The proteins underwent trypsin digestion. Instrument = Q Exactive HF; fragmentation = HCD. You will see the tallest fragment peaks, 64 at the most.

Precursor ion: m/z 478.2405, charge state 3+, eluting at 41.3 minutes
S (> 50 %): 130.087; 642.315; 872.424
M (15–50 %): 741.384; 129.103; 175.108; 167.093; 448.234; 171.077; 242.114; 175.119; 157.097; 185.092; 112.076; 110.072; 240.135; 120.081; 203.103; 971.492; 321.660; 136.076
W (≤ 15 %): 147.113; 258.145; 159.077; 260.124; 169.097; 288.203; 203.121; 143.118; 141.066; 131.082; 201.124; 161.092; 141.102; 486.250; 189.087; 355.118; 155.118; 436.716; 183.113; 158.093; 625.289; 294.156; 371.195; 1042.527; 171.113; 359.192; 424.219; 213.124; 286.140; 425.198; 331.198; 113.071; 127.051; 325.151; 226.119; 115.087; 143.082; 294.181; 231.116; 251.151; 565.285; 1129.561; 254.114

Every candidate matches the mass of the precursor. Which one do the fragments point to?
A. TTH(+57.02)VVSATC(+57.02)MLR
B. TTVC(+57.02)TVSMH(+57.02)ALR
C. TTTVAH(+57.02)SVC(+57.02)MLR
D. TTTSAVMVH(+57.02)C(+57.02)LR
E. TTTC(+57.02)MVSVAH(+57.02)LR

Choose D, TTTSAVMVH(+57.02)C(+57.02)LR. In terms of matched b and y ions, the counts are 3 for A, 5 for B, 5 for C, 15 for D and 5 for E.

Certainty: 0.90
Labelled peaks:
110.072,immonium H
131.082,internal SA-CO
141.066,internal SA-H2O
143.118,internal AV-CO
158.093,y1-NH3
159.077,internal SA
161.092,internal TS-CO
171.077,internal TS-H2O
171.113,internal AV
175.108,a2
175.119,y1
185.092,b2-H2O
189.087,internal TS
203.103,b2
203.121,internal VM-CO
231.116,internal VM
240.135,internal SAV-H2O
242.114,internal TSA-H2O
258.145,internal SAV
260.124,internal TSA
286.140,b3-H2O
288.203,y2
294.156,internal VH(+57.02)
321.660,y4(2+)
355.118,internal H(+57.02)C(+57.02)
359.192,internal TSAV
371.195,y5(2+)
425.198,internal MVH(+57.02)
436.716,y6(2+)
448.234,y3
486.250,y7(2+)
565.285,y9(2+)
625.289,y4-NH3
642.315,y4
741.384,y5
872.424,y6
971.492,y7
1042.527,y8
1129.561,y9